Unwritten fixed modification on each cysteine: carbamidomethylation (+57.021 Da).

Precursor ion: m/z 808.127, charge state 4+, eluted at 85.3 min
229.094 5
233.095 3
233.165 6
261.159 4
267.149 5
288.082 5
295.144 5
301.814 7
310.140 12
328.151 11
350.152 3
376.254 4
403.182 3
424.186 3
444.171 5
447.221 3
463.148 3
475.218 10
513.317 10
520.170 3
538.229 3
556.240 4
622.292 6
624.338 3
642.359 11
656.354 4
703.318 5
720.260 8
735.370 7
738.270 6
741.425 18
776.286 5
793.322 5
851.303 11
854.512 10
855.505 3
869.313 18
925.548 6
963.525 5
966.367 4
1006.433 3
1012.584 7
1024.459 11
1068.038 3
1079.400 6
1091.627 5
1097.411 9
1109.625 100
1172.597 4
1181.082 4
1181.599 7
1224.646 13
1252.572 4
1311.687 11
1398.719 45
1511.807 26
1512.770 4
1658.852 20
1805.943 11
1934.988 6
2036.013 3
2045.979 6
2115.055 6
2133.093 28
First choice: AFMTDDGMPMPTEFFLSSDPSAIVEHTKK
How sure: 99%
Modified residues: none; Formula: C143H217N33O46S3; Calculated mass: 3228.4818 Da; Explained intensity: 84%; Bond coverage: 21 of 28; Source protein: glutamine--fructose-6-phosphate transaminase (isomerizing) (SMACR_00314, A0A8S9A5X9); Protein positions: 262-290; Measured neutral mass: 3228.479 Da; Order not shown by the fragments: A1-M3, T4-G7, T27-K29
Peak assignments:
1109.625  y10
1398.719  y13
2133.093  y19
1511.807  y14
1658.852  y15
869.313  b8
741.425  y6
1224.646  y11
310.140  internal-PTE-H2O
1805.943  y16
328.151  internal-PTE
642.359  y5
1311.687  y12
851.303  b8-H2O
854.512  y7
475.218  internal-PTEF
513.317  y4
1097.411  b10
720.260  b7-H2O
1012.584  y9
735.370  internal-PTEFFL
738.270  b7
2115.055  y19-H2O
1934.988  y17
233.165  internal-FL-CO
1079.400  b10-H2O
925.548  y8
267.149  internal-FF-CO
295.144  internal-FF
1091.627  y10-H2O
288.082  internal-DDG
1172.597  y21-NH3^2
556.240  internal-PMPTE
376.254  y3
1181.082  y21^2
261.159  internal-FL
656.354  y12^2
966.367  b9
624.338  y5-H2O
233.095  internal-MT
403.182  internal-LSSD
2036.013  y18
350.152  b3
424.186  internal-EFF
463.148  internal-MTDD

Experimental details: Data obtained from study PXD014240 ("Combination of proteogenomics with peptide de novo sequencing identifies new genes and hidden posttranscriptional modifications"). Organism(s): Sordaria macrospora. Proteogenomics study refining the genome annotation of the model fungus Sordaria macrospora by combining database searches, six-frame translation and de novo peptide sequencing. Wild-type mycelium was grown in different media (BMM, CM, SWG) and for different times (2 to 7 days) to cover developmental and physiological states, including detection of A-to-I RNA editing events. Experimental condition: strain: R19027 (wild type); genotype: wild type; genome: PRJNA391581; material: mycelium; time: 7 days; medium: BMM liquid medium; method: trypsin digestion, pH 8. The peptides result from digestion with trypsin.